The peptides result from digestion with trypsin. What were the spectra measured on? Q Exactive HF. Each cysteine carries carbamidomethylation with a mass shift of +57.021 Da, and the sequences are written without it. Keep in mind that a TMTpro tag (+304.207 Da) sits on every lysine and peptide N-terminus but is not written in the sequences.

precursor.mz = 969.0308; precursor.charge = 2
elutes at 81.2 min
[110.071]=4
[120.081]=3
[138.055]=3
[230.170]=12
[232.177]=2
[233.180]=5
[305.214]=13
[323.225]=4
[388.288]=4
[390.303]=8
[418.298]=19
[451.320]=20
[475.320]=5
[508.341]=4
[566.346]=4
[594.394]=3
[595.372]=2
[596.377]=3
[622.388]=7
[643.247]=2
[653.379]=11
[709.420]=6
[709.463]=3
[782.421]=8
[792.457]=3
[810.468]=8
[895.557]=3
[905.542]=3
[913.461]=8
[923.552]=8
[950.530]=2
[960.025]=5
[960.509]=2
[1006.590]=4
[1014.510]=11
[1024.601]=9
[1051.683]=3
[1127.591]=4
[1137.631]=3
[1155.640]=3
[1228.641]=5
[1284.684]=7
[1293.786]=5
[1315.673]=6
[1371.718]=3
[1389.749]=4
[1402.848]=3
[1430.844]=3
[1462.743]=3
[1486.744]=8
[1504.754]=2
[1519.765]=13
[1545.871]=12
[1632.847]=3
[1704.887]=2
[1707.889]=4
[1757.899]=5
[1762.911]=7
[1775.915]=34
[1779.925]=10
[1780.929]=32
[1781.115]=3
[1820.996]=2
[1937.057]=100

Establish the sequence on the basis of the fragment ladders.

The uncharged mass of the precursor at m/z 969.0308 (2+) is 1936.047 Da.

The y-ion series, read from the C-terminus, with a start of 19.018 (water plus a proton):
y1 451.320: +432.302 = K(+304.21)
y2 566.346: +115.026 = D
y3 653.379: +87.033 = S
y4 782.421: +129.042 = E
y5 913.461: +131.040 = M
y6 1014.510: +101.049 = T
y7 1127.591: +113.081 = L/I
y8 1228.641: +101.050 = T
y9 1315.673: +87.032 = S
y10 1462.743: +147.070 = F
y11 1519.765: +57.022 = G
Intact peptide (MH+) less the final y ion: 417.29 = L/I with the terminal +304.21

Reading the b ions from the N-terminus, with a proton (1.007) as the start:
b1 418.298: +417.291 = L/I with the terminal +304.21
b2 475.320: +57.022 = G
b3 622.388: +147.068 = F
b4 709.420: +87.032 = S
b5 810.468: +101.048 = T
b6 923.552: +113.084 = L/I
b7 1024.601: +101.049 = T
b8 1155.640: +131.039 = M
b9 1284.684: +129.044 = E
b10 1371.718: +87.034 = S
b11 1486.744: +115.026 = D
Remainder from the last b ion to MH+ minus water: 432.30 = K(+304.21)

Matched to IGFSTLTMESDK, 1936.047 Da calc. Telling L from I takes more than these masses.

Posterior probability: 99%
Assigned peaks:
451.320  y1
566.346  y2
653.379  y3
782.421  y4
913.461  y5
1014.510  y6
1127.591  y7
1228.641  y8
1315.673  y9
1462.743  y10
1519.765  y11
418.298  b1
475.320  b2
622.388  b3
709.420  b4
810.468  b5
923.552  b6
1024.601  b7
1155.640  b8
1284.684  b9
1371.718  b10
1486.744  b11
792.457  b5-H2O
905.542  b6-H2O
1006.590  b7-H2O
1137.631  b8-H2O
390.303  a1
594.394  a3
895.557  a6
960.025  prec-H2O²⁺
960.509  prec-NH3²⁺
1937.057  prec
120.081  immonium F
305.214  whole tag